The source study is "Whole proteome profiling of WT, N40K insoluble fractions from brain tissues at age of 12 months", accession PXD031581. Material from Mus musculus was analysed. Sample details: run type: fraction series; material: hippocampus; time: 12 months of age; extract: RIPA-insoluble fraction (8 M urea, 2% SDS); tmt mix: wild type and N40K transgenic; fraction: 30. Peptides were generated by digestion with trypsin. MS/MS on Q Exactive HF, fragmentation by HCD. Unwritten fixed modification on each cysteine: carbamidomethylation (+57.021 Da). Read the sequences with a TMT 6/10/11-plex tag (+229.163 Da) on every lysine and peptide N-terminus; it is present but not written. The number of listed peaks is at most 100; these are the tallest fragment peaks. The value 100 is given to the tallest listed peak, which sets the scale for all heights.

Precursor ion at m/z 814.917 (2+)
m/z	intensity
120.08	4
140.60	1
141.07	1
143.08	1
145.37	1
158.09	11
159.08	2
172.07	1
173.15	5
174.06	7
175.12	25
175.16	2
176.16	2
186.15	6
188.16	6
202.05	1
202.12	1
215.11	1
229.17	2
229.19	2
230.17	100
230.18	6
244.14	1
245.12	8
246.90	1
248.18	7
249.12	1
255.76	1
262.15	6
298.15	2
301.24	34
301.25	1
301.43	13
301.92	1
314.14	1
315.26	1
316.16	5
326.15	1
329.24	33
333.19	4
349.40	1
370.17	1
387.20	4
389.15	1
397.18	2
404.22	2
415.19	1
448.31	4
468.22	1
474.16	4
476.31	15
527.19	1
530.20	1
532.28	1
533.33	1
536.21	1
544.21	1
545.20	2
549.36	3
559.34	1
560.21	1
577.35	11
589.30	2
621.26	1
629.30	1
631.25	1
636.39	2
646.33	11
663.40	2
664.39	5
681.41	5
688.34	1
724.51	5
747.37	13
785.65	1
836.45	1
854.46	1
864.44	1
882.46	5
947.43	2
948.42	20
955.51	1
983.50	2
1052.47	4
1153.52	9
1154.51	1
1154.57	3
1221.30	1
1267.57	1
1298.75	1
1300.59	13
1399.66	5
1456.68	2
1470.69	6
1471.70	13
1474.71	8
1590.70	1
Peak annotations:
| m/z | ion |
|---|---|
| 120.08 | imm(F) |
| 141.07 | int TG-H2O |
| 143.08 | int AA |
| 158.09 | y1-NH3 |
| 159.08 | int TG |
| 172.07 | int GGG |
| 175.12 | y1 |
| 230.17 | intact tag |
| 244.14 | y2-H2O |
| 245.12 | y2-NH3 |
| 249.12 | int FT |
| 262.15 | y2 |
| 301.24 | a1 |
| 316.16 | y3-NH3 |
| 329.24 | b1 |
| 333.19 | y3 |
| 387.20 | y4-NH3 |
| 404.22 | y4 |
| 448.31 | a2 |
| 476.31 | b2 |
| 532.28 | y6 |
| 549.36 | a3 |
| 559.34 | b3-H2O |
| 577.35 | b3 |
| 589.30 | y7 |
| 629.30 | y8-NH3 |
| 636.39 | a4 |
| 646.33 | y8 |
| 664.39 | b4 |
| 747.37 | y9 |
| 854.46 | a5 |
| 864.44 | b5-H2O |
| 882.46 | b5 |
| 947.43 | y10-H2O |
| 948.42 | y10-NH3 |
| 955.51 | a6 |
| 983.50 | b6 |
| 1052.47 | y11 |
| 1153.52 | y12 |
| 1154.57 | b9 |
| 1300.59 | y13 |
Best hit: VFTSW[Dioxidation]TGGGAAASR - 0.90
Calculated mass: 1627.8157 Da | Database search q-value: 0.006 | Protein's organism: Achromobacter lyticus | Neutral mass: 1627.819 Da